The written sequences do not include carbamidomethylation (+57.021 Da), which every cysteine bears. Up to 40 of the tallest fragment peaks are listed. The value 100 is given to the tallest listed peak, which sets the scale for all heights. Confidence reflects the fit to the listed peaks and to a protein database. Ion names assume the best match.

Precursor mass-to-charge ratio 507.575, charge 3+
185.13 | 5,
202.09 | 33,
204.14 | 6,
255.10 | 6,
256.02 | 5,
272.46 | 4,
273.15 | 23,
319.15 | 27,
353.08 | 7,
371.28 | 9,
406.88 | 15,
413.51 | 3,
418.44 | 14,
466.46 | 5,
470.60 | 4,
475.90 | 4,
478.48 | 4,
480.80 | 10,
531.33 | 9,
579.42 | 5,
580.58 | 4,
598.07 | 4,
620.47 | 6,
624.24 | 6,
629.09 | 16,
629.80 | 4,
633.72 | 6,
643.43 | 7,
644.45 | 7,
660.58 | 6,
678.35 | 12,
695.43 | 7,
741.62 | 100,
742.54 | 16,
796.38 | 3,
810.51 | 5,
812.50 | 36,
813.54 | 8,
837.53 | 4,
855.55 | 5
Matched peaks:
185.13	b2
319.15	b7-H2O++ or b7-NH3++
371.28	b4 or b8++
741.62	b8
742.54	b8 isotope
ID: LAVSGEPSPCSSSSR
Probability: 0.30

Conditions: The sample was prepared from Bos taurus. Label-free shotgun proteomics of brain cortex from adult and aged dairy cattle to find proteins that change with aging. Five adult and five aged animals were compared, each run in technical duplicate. The sample: material: brain cortex; health: healthy; treatment: aged (16-24 years). For digestion, trypsin was used. Spectra were acquired by CID fragmentation; the instrument was LTQ Orbitrap. MS2 resolution: low (0.5 m/z tolerance).